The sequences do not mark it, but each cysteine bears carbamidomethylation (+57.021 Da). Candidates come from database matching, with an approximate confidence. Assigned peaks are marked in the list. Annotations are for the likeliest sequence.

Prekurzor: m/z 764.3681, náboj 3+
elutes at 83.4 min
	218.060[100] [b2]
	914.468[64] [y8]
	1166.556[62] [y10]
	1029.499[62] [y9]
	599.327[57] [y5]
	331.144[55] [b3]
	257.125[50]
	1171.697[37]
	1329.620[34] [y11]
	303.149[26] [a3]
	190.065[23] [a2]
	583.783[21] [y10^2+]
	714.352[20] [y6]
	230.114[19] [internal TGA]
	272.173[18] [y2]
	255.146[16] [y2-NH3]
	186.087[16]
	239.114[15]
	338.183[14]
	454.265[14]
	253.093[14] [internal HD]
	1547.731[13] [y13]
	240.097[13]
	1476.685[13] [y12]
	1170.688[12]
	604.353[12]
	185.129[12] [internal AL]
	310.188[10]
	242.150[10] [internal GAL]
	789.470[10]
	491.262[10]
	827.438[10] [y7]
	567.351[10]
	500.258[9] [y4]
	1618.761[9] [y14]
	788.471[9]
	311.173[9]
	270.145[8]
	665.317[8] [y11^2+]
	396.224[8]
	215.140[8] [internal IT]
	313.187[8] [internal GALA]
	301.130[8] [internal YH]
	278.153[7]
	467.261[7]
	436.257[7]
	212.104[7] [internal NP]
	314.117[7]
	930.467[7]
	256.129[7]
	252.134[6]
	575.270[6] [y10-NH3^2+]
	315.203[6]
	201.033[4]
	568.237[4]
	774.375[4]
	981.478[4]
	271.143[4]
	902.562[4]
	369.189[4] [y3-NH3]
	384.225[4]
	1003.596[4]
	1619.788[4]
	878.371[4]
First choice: CGITGALAAFYHDSLDVNNPR
Estimated confidence: high
Not ruled out: none found
PTMs: only the fixed ones | Explained intensity: 67% | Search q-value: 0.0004 | Termini: one end was not made by the enzyme | Residues the ladder does not order: C1-G2, T4-L7, P20-R21

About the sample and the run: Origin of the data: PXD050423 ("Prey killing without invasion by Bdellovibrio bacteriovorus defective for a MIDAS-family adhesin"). Experimental condition: organism: Escherichia coli prey with Bdellovibrio bacteriovorus predator; strain: B. bacteriovorus HD100 Δbd0875 on E. coli S17-1; material: empty bdelloplasts enriched by Percoll gradient; genotype: predator deletion of bd0875 (MIDAS adhesin). The peptides come from proteins digested with trypsin. Tandem mass spectra were obtained on Q Exactive by means of HCD fragmentation.